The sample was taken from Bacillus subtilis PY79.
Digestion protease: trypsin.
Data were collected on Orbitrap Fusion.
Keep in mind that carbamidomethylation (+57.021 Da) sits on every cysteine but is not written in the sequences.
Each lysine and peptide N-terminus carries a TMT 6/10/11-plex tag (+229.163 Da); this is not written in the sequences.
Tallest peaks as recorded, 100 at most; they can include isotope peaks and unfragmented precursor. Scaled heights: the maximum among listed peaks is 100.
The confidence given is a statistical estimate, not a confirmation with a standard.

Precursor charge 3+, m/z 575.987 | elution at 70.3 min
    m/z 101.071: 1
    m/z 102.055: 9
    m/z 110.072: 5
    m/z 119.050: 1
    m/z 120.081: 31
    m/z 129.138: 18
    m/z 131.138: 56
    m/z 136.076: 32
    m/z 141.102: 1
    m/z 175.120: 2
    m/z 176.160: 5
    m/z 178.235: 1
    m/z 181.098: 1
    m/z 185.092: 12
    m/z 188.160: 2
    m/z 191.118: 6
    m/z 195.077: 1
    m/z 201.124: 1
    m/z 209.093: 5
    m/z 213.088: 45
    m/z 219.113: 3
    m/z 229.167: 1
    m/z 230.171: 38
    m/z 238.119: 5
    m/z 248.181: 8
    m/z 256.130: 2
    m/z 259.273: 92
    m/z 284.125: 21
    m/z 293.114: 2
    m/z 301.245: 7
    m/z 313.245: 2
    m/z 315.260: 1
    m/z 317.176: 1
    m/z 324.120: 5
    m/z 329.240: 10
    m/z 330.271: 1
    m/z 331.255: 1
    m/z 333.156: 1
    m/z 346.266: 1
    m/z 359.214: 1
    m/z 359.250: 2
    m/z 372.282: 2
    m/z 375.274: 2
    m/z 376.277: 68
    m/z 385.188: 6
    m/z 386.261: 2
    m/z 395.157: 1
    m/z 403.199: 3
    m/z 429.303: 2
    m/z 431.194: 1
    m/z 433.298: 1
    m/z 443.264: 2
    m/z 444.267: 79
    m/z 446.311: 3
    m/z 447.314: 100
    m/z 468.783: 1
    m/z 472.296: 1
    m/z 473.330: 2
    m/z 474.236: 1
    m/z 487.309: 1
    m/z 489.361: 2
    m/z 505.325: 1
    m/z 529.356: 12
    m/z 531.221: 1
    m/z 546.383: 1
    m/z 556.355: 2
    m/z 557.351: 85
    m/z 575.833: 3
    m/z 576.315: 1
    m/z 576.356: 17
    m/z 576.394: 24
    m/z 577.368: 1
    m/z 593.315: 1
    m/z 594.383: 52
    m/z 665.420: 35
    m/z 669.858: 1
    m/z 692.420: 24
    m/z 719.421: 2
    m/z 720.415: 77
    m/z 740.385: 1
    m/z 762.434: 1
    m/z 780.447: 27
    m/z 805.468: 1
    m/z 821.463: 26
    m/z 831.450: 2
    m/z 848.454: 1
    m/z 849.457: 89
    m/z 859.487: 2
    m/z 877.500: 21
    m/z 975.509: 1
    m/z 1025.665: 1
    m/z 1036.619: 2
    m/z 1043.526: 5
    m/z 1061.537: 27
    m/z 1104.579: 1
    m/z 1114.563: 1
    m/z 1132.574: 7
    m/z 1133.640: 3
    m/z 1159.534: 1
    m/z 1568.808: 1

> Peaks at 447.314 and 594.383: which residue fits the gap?
For a gap of 147.069, the match is phenylalanine (F), with residue mass 147.068.

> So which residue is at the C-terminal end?
Lysine, symbol K.

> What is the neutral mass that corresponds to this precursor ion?
Subtract 1.00728 from the m/z and multiply the result by 3: 1724.939 Da.

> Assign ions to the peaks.
102.055	imm(E)
120.081	imm(F)
129.138	reporter ion
131.138	reporter ion
136.076	imm(Y)
185.092	internal PD-CO
191.118	internal AF-CO
213.088	internal PD
219.113	internal AF
230.171	intact tag
284.125	internal PDA
293.114	internal YE
301.245	a1
329.240	b1
359.250	y1-NH3
376.277	y1
429.303	y2-H2O
431.194	internal PDAF
444.267	b2
447.314	y2
529.356	a3
557.351	b3
594.383	y3
665.420	y4
692.420	a4
720.415	b4
762.434	y5-H2O
780.447	y5
821.463	a5
831.450	b5-H2O
849.457	b5
859.487	y6-H2O
877.500	y6
1043.526	b7-H2O
1061.537	b7
1104.579	a8
1114.563	b8-H2O
1132.574	b8

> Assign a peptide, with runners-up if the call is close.
VDLYEPDAFAK
How sure: 0.99

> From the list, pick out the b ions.
b1, b2, b3, b4, b5, b7 and b8.